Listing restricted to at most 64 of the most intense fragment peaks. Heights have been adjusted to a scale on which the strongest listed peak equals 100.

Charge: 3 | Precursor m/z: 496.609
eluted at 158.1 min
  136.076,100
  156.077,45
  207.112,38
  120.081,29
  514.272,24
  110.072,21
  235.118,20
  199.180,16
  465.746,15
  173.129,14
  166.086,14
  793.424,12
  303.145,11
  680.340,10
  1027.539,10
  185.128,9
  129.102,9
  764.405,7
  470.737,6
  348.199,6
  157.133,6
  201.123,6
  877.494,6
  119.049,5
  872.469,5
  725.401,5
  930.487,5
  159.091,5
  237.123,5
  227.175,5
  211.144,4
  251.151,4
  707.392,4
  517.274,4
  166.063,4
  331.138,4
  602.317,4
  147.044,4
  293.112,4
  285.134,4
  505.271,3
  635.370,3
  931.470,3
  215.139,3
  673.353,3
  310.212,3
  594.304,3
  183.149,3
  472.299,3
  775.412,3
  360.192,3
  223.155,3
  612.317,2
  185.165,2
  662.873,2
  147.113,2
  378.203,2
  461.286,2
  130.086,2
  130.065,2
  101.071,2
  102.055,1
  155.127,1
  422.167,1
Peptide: YALLPHLYTLFH
Certainty: 99%
Mods: none
Chemical formula: C75H106N16O16
Monoisotopic mass: 1486.7973 Da
Explained intensity: 76%
Backbone bonds with an ion: 8 of 11
Precursor neutral mass: 1486.805 Da
Order not shown by the fragments: A2-L4, T9-L10
Peak labels: {"H immonium": 110.072, "F immonium": 120.081, "Y immonium": 136.076, "y(1)": 156.077, "AL-CO internal": 157.133, "LP-CO internal": 183.149, "AL internal": 185.128, "LL-CO internal": 199.180, "a(2)": 207.112, "LP internal": 211.144, "TL internal": 215.139, "HL-CO internal": 223.155, "LL internal": 227.175, "PH internal": 235.118, "HL internal": 251.151, "y(2)-H2O": 285.134, "y(2)": 303.145, "b(6)++": 348.199, "LYT-H2O internal": 360.192, "LYT internal": 378.203, "LLPH internal": 461.286, "y(7)++": 465.746, "y(8)-H2O++": 505.271, "y(8)++": 514.272, "y(4)": 517.274, "PHLYT internal": 612.317, "y(11)++": 662.873, "y(5)": 680.340, "PHLYTL internal": 725.401, "y(6)-H2O": 775.412, "y(6)": 793.424, "y(7)": 930.487, "y(8)": 1027.539}

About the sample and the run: This sample is of Homo sapiens origin. Sample details: material: prostate tissue, FFPE radical prostatectomy; extract: whole cell protein extract, FASP digest; method: super-SILAC spike-in, SAX fractionation, Q Exactive. Fragmentation technique: HCD.